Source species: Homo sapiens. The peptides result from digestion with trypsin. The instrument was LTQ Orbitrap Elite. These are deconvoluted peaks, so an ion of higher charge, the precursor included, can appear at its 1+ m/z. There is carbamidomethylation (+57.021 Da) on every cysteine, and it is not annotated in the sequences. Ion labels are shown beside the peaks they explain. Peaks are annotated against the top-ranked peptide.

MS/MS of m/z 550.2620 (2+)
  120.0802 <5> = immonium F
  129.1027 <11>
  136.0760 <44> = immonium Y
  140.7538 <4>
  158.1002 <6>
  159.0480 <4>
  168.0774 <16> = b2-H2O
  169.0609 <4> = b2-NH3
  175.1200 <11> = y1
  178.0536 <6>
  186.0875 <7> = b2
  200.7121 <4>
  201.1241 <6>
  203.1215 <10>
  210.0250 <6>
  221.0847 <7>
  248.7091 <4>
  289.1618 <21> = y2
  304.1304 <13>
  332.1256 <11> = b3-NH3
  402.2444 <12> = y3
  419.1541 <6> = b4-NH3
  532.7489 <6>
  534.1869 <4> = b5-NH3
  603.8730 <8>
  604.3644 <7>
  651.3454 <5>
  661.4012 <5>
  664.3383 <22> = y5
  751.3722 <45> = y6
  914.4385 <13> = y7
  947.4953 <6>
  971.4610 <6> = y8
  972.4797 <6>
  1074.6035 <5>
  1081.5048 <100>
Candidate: QGYSDFINR - 99%
PTMs: none
Elemental formula: C48H70N14O16
Calculated monoisotopic mass: 1098.5094 Da
Precursor error: +0.0 ppm
Intensity explained: 50%
Backbone bonds with an ion: 7 of 8
Source protein: ATP-dependent RNA helicase DDX1 (DDX1, Q92499)
Protein's organism: Homo sapiens
Peptide ends: one end was not made by the enzyme
Order not shown by the fragments: D5-F6